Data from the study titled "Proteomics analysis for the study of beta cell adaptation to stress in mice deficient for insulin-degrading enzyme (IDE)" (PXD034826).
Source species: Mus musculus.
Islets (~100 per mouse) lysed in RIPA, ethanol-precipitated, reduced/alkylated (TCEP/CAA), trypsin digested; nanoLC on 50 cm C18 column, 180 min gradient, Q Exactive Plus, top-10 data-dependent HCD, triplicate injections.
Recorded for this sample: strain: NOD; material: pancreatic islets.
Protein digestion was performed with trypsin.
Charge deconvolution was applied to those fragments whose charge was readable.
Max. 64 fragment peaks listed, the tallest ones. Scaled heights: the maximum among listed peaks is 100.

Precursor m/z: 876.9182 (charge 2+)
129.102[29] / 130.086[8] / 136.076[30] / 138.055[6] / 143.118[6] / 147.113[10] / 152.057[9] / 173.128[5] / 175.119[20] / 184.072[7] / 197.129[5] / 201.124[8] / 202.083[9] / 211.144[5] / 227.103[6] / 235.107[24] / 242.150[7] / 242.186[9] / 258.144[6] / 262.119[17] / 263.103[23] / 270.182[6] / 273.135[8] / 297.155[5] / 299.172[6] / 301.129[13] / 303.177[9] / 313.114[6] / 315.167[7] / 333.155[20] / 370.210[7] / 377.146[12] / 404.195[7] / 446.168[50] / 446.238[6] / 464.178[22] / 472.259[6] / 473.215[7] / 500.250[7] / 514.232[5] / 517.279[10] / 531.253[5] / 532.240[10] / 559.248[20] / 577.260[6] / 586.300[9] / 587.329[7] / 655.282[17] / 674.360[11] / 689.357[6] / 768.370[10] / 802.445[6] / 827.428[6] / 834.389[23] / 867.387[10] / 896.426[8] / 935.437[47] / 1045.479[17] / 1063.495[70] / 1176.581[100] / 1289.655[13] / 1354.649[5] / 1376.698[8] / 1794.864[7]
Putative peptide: DFNSIIQTC(cam)SGNIQR, probability 0.99
PTMs: carbamidomethylation on C9 | Chemical formula: C72H117N23O26S | Error: -2.4 ppm | Share of listed intensity explained: 62% | Protein match: Syntaxin-12 (Stx12, Q9ER00) | Position in protein: 21-35 | Observed mass: 1751.822 Da
Fragment matches: 175.12: y1 | 303.18: y2 | 587.33: y5 | 674.36: y6 | 834.39: y7 | 935.44: y8 | 1063.50: y9 | 1176.58: y10 | 1289.66: y11 | 1376.70: y12 | 263.10: b2 | 377.15: b3 | 464.18: b4 | 577.26: b5 | 1045.48: y9-H2O | 446.17: b4-H2O | 559.25: b5-H2O | 235.11: a2 | 173.13: int(SI-CO) | 184.07: int(NS-H2O) | 201.12: int(SI) | 202.08: int(NS) | 242.15: int(IQ) | 262.12: int(FN) | 297.16: int(NSI-H2O) | 315.17: int(NSI)